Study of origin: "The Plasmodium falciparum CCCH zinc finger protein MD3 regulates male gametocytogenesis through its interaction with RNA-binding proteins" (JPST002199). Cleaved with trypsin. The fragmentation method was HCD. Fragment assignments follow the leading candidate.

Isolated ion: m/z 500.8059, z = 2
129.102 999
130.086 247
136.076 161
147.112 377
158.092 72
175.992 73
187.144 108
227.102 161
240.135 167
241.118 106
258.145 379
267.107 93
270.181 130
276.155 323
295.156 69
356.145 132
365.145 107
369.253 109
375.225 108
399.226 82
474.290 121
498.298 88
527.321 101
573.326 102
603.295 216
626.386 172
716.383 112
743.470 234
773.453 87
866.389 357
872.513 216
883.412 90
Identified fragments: y1 +K at 147.112 | y2 +E at 276.155 | y3 +V at 375.225 | y4 +V at 474.290 | y7 +GVI at 743.470 | y8 +E at 872.513 | b2 +KE at 258.145 | b5 +GVI at 527.321 | b6 +V at 626.386 | y1-H2O at 129.102 | y1-NH3 at 130.086 | b2-H2O at 240.135 | b2-NH3 at 241.118 | int. GVI at 270.181 | int. GVIV at 369.253 | int. EGVI at 399.226
Putative peptide: KEGVIVVEK
Posterior probability: 99%
Mods: none; Molecular formula: C45H81N11O14; Monoisotopic mass: 999.5964 Da; Precursor mass error: +0.8 ppm; Matched intensity: 66%; Peptide ends: one end was not made by the enzyme; Stretches of unproven order: G3-I5